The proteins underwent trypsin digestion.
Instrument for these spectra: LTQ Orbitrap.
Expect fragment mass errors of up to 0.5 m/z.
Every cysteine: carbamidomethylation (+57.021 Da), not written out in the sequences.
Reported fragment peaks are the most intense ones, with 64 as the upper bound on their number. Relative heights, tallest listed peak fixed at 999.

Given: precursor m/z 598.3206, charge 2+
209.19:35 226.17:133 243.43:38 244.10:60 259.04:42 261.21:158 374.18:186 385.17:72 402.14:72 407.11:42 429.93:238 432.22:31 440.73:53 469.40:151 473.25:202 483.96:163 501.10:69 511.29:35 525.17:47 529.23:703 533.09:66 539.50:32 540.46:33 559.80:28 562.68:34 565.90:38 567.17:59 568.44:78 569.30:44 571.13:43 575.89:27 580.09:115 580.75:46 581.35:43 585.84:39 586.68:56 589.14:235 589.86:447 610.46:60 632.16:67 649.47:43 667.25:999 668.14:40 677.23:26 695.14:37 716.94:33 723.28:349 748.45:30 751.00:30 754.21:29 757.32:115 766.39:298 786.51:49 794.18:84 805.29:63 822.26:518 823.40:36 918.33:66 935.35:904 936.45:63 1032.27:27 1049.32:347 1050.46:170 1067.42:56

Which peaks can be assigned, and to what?
261.21 y2 +NK, 374.18 y3 +I, 473.25 y4 +V, 610.46 y5 +H, 667.25 y6 +G, 766.39 y7 +V, 469.40 y9++ +GN, 259.04 b2 +(-17.03)-QF, 429.93 b4 +GN, 529.23 b5 +V, 723.28 b7 +GH, 822.26 b8 +V, 935.35 b9 +I, 1049.32 b10 +N, 244.10 y2-NH3, 1067.42 y10-NH3, 511.29 b5-H2O, 805.29 b8-NH3, 918.33 b9-NH3, 402.14 a4, 589.14 precursor-H2O++, 668.14 y6 isotope, 823.40 b8 isotope, 936.45 b9 isotope, 1050.46 b10 isotope

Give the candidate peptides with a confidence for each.
1. (-17.03)-QFGNVGHVINK [0.99]

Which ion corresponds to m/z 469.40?
m/z 469.40 is assigned as y9++, that is, the last 9 residues (GNVGHVINK), charge 2+.

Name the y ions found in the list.
y2, y3, y4, y5, y6, y7 and y9.

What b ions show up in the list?
b2, b4, b5, b7, b8, b9 and b10.

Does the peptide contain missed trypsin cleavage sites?
None present.